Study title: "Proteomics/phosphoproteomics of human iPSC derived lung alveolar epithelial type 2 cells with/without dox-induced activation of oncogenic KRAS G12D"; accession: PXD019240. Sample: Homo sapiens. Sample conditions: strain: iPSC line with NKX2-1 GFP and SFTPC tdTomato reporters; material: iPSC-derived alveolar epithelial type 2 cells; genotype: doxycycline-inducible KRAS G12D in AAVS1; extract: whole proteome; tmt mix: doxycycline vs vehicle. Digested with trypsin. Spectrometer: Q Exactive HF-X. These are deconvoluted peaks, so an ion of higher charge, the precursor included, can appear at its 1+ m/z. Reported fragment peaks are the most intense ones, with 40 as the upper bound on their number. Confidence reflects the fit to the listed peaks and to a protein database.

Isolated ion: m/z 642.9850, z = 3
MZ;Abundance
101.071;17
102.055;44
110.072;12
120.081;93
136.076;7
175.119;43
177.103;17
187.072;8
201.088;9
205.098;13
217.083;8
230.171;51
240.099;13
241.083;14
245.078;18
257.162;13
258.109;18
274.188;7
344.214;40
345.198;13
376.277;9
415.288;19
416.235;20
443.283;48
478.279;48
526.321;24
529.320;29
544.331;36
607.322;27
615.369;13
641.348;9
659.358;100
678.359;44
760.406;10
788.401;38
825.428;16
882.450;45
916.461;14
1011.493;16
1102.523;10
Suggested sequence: (+229.16)-NVTDEQEGFAEGFVR (99%)
Modifications: a TMT 6/10/11-plex tag on the N-terminus; Elemental formula: C81[13C]4H128N21[15N]O29; Bond coverage: 13 of 14; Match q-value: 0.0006; From protein: Transcription factor Jun (JUN, P05412); Residues: 102-116; Organism: Homo sapiens; Order taken from the database: G12-F13
Fragment ions:
y1+ +R 175.119
y2+ +V 274.188
y4+ +GF 478.279
y5+ +E 607.322
y6+ +A 678.359
y7+ +F 825.428
y8+ +G 882.450
y9+ +E 1011.493
b1+ +(+229.16)-N 344.214
b2+ +V 443.283
b3+ +T 544.331
b4+ +D 659.358
b5+ +E 788.401
b6+ +Q 916.461
b8+ +EG 1102.523
y2-NH3+ 257.162
b3-H2O+ 526.321
b4-H2O+ 641.348
a2+ 415.288
a5+ 760.406
internal GF-CO 177.103
internal EG 187.072
internal AE 201.088
internal GF 205.098
internal TD 217.083
internal EQ-H2O 240.099
internal DE 245.078
internal EQ 258.109
immonium Q 101.071
immonium E 102.055
immonium F 120.081
whole tag 230.171